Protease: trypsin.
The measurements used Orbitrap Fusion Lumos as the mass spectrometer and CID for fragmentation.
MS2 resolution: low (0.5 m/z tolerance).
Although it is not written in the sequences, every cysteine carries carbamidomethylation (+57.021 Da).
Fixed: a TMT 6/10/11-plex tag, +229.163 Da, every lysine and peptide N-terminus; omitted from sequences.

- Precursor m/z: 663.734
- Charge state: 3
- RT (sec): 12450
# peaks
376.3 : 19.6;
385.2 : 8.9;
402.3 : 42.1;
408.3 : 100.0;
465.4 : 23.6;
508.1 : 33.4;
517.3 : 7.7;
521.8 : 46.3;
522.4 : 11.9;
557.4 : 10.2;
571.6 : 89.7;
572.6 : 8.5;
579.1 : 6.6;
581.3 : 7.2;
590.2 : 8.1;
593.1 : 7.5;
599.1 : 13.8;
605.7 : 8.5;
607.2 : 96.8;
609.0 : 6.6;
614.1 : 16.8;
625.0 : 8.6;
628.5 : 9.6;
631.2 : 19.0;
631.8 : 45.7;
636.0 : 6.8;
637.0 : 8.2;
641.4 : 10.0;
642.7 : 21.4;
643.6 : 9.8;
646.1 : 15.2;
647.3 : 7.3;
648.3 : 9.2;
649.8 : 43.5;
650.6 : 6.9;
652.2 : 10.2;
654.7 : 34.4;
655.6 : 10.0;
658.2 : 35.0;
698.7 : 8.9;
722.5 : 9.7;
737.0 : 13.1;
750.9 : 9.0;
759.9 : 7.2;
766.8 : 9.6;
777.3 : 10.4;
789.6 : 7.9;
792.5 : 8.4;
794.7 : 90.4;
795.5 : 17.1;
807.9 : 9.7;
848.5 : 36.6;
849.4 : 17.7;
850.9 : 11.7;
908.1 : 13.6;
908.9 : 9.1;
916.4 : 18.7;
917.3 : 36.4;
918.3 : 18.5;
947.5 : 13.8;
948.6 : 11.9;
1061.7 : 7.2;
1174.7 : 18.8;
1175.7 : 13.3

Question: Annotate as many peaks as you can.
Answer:
  402.3 y3
  517.3 y4
  777.3 y6
  848.5 y7
  947.5 y8
  1174.7 y10
  408.3 b3++
  571.6 b6++
  607.2 b7++
  737.0 b9++
  794.7 b10++
  850.9 b11++
  908.1 b12++
  385.2 y3-NH3
  654.7 b8-H2O++
  465.4 b4++ or y8-H2O++
  849.4 y7 isotope
  1175.7 y10 isotope

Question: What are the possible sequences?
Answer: KLDNLVAIFDINR
Confidence: secure, 99%

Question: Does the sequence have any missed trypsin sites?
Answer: Number missed: 1, directly after K1.

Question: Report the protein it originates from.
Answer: Transketolase (Tkt, P50137), residues 174 to 186.

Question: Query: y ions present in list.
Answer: y3, y4, y6, y7, y8 and y10.